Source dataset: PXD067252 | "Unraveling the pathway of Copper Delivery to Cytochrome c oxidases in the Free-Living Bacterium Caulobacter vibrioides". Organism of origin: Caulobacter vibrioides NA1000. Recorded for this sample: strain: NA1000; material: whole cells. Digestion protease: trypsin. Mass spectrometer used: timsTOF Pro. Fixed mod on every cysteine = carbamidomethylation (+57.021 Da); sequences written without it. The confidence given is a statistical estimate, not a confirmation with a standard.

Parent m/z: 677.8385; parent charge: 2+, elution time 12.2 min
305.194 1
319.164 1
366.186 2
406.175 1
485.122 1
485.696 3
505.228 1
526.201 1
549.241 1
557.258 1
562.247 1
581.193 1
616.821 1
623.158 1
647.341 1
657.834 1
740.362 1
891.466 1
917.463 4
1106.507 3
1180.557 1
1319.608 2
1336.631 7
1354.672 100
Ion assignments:
1180.56	b10+
305.19	b3-H2O+
1354.67	precursor+
Ranking: {"KPPRDNDDIER": "60%"}